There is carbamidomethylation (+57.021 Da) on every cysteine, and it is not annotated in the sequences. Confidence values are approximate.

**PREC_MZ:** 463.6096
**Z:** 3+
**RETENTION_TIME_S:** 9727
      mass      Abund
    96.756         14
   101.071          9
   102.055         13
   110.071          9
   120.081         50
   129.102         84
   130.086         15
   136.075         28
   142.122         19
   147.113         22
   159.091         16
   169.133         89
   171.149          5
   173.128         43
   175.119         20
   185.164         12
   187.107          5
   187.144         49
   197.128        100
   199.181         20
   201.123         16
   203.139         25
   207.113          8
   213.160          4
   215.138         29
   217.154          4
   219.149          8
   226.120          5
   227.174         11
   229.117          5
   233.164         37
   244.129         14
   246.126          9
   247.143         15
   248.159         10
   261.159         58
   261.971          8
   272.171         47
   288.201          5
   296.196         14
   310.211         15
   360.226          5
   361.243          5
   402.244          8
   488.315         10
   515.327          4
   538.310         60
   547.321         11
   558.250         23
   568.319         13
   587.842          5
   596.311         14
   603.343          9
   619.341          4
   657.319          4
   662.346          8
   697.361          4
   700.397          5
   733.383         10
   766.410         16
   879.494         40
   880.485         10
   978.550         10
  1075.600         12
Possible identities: {"ITVPVLYDKVNK": "very strong, 99%"}
Modified residues: none
Chemical formula: C65H109N15O18
Calculated monoisotopic mass: 1387.8075 Da
Precursor mass error: -0.4 ppm
Share of listed intensity explained: 47%
Bonds covered: 10 of 11
Observed mass: 1387.807 Da
Assigned peaks:
197.128 b2-H2O
129.102 y1-H2O
538.310 y9++
261.159 y2
187.144 a2
879.494 y7
215.138 b2
136.075 imm Y
147.113 y1
766.410 y6
130.086 y1-NH3
310.211 int. PVL
244.129 y2-NH3
296.196 b3-H2O
1075.600 y9
488.315 y4
978.550 y8
603.343 y5
587.842 y10++
360.226 y3

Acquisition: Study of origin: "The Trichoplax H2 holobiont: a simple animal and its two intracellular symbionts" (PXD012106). The sample was prepared from Trichoplax sp. H2. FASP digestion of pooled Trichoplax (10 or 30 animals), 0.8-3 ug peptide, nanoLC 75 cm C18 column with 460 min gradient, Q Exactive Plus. Sample conditions: material: whole animals. Protease used: trypsin. Fragmentation was carried out by HCD.